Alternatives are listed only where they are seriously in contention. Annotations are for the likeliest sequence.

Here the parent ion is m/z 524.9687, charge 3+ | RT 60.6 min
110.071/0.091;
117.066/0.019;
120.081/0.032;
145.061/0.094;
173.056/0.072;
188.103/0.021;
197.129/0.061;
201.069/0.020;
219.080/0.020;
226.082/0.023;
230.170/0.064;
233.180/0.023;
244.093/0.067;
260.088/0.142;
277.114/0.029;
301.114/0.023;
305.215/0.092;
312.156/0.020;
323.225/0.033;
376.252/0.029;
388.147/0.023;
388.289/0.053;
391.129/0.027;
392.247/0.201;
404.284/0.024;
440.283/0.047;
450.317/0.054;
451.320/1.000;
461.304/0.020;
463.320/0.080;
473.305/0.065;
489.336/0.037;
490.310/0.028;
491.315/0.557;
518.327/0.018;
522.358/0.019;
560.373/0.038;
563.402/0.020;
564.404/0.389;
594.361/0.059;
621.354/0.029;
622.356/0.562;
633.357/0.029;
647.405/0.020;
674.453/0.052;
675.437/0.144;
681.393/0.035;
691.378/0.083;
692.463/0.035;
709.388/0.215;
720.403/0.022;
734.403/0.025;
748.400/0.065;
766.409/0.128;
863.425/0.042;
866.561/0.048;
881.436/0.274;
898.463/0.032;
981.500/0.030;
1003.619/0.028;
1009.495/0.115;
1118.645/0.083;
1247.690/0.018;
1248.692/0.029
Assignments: y1 (451.32); y2 (564.40); y3 (692.46); b1 (392.25); b2 (491.32); b3 (622.36); b4 (709.39); b5 (766.41); b6 (881.44); b7 (1009.50); y3-H2O (674.45); y3-NH3 (675.44); b2-H2O (473.31); b4-H2O (691.38); b5-H2O (748.40); b6-H2O (863.43); a2 (463.32); a3 (594.36); a4 (681.39); a7 (981.50); internal SG-CO (117.07); internal SG (145.06); internal GD (173.06); internal MS-H2O (201.07); internal MS (219.08); internal DQ (244.09); internal SGD (260.09); internal GDQ (301.11); internal SGDQ (388.15); internal MSGD (391.13); whole tag (305.22)
Top hit: [TMTpro]-SVMSGDQLK[TMTpro]
Assignment confidence: 0.99
Modifications: a TMTpro tag on the N-terminus and a TMTpro tag on K9
Molecular formula: C55[13C]14H119N13[15N]4O21S
Theoretical neutral mass: 1571.8838 Da
Precursor mass error: +0.3 ppm
Backbone bonds with an ion: 8 of 8
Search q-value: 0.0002
Taxon: Rattus norvegicus

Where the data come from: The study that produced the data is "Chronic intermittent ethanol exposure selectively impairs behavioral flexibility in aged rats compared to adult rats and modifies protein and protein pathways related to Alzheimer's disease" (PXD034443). Species of origin: Rattus norvegicus. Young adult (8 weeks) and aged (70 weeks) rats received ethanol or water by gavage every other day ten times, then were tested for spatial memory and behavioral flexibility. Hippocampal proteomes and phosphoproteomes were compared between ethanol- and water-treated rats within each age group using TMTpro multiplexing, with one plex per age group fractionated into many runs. Sample details: material: hippocampus; time: young adult (8 weeks old at start); tmt mix: ethanol gavage and water gavage rats; fraction: 5. Digest: trypsin. Which instrument? Q Exactive HF.